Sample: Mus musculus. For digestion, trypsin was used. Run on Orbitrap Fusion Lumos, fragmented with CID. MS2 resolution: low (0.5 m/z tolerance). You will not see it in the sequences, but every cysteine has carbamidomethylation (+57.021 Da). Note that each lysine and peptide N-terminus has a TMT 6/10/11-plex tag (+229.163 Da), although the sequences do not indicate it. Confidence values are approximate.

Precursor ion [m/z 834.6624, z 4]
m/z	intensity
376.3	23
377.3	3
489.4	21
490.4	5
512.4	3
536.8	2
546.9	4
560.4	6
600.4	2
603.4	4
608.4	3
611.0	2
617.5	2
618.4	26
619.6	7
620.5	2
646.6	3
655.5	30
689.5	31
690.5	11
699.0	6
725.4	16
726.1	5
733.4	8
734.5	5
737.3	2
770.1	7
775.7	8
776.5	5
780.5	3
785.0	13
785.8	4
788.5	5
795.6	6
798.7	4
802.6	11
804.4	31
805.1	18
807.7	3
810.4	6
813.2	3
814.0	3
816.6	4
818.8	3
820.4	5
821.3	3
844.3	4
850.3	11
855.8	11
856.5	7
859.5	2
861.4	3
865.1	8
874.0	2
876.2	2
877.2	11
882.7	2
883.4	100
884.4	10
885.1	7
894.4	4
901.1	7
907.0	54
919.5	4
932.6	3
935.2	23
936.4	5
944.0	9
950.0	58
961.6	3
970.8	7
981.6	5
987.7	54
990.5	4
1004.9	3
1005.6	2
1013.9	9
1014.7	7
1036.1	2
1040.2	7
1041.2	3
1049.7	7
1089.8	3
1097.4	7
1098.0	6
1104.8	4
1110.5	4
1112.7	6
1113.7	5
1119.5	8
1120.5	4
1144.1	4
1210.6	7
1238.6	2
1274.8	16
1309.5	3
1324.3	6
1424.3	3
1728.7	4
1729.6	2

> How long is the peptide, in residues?
A total of 27 residues.

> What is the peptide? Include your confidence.
1) SSQASGM(ox)SEQASATCPPRDPEQVAELK (99%)

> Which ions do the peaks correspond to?
376.3 y1+, 377.3 y1+ isotope, 489.4 y2+, 490.4 y2+ isotope, 600.4 y3-H2O+, 603.4 b4+, 618.4 y3+, 619.6 y3+ isotope, 655.5 b11++, 689.5 y4+, 725.4 b13-H2O++, 785.0 b14++, 788.5 y5+, 804.4 y12++, 855.8 b15-H2O++, 865.1 b15++, 894.4 b7+, 935.2 y14++, 981.6 b8+, 1013.9 y16++, 1049.7 y17++, 1110.5 b9+, 1238.6 b10+, 1274.8 b22++, 1309.5 b11+, 1424.3 b25++